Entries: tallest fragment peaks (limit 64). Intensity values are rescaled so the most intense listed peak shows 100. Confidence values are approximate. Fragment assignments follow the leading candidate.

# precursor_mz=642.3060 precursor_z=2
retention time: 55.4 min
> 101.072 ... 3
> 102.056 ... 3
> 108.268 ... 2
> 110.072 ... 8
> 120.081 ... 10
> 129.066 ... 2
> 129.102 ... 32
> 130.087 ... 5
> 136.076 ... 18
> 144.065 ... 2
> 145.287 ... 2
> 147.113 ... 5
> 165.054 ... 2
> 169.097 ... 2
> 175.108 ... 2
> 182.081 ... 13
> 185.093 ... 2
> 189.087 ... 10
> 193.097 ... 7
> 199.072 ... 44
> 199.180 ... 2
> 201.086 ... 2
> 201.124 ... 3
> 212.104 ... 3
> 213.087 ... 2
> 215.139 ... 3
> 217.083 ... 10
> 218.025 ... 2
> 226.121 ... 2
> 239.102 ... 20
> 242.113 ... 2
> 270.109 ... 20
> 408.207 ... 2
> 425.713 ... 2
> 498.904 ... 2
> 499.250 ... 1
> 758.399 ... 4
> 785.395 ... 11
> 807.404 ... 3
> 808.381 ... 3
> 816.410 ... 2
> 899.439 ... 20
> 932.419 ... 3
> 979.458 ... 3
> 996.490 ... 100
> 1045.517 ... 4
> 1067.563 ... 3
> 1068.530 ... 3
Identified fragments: y1 +Y 182.081, y2 +G 239.102, y7 785.395, y8 +N 899.439, y9 +P 996.490, b2 +DT 217.083, b9 932.419, b10 +I 1045.517, y9-NH3 979.458, b2-H2O 199.072, b3-H2O 270.109, a2 189.087, internal AP 169.097, internal PN 212.104, immonium Y 136.076
Potential peptides:
  DTAPNGRYGIGY, 99%
PTMs: none | Theoretical neutral mass: 1282.5942 Da | Intensity explained: 69% | Cleavages seen: 7 of 11 | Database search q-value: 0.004 | Protein's organism: Homo sapiens | Precursor neutral mass: 1282.597 Da | Order taken from the database: D1-T2, G6-G9

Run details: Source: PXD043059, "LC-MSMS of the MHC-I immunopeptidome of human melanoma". Sample: Homo sapiens. Sample conditions: extract: MHC class I immunoprecipitated peptides. Proteolytic digestion was not part of the sample preparation. Which instrument? orbitrap.